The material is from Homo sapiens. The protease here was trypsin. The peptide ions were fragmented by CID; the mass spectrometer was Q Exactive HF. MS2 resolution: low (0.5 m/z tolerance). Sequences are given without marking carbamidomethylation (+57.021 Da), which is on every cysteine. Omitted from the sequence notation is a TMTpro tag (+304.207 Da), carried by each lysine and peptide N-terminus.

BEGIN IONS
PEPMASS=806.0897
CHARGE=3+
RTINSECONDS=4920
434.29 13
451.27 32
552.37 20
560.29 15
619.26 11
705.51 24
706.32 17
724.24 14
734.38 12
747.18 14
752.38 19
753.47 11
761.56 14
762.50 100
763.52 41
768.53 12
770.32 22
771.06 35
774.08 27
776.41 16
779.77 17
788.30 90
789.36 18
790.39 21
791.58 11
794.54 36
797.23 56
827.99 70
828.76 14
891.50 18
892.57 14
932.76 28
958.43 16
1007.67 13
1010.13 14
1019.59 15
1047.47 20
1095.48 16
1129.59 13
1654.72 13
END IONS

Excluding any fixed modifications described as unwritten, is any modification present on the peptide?
Modifications to report: none.

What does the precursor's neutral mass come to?
It comes to 2415.247 Da, via (m/z − 1.00728) × 3.

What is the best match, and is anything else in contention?
EGTICTESSQQEPITK
Posterior probability: 0.99
Also possible: nothing close

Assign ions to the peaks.
762.50: y4, 827.99: b12^2, 451.27: y1, 932.76: b14^2, 705.51: b4, 552.37: y2, 891.50: y5, 776.41: y11^2, 1095.48: b7, 1019.59: y6, 1654.72: b12, 1129.59: y7-H2O, 434.29: b1

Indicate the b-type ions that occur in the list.
b1, b4, b7, b12 and b14.

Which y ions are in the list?
y1, y2, y4, y5, y6 and y11.

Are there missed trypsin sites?
No site was missed.

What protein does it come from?
E3 ubiquitin-protein ligase RNF10 (RNF10, Q8N5U6), residues 479 to 494.